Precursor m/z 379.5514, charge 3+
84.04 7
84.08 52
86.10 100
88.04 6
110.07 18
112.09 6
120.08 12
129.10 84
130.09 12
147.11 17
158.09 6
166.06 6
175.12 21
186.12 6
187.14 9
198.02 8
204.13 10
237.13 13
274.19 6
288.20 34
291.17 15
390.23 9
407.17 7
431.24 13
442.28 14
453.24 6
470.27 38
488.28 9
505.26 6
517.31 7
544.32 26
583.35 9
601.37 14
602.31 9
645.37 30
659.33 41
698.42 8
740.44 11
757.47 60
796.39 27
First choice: LKVHGPDVSGK (prob. 99%)
Modifications: none
Formula: C50H85N15O15
Calculated mass: 1135.6350 Da
Error: -2.3 ppm
Order not shown by the fragments: L1-V3
Fragment matches: [(84.08, "immonium K-NH3"), (86.10, "immonium L/I"), (88.04, "immonium D"), (110.07, "immonium H"), (129.10, "y1-H2O"), (130.09, "y1-NH3"), (147.11, "y1"), (186.12, "y2-H2O"), (204.13, "y2"), (291.17, "y3"), (390.23, "y4"), (407.17, "int(HGPD)"), (505.26, "y5"), (602.31, "y6"), (659.33, "y7"), (796.39, "y8")]

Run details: Sample source (organism): Schistosoma mansoni. Conditions of this sample: material: esophageal fragment of adult worm; time: adult, 45 days after mouse infection. Digestion of the proteins employed trypsin. For these measurements the instrument was Q Exactive HF.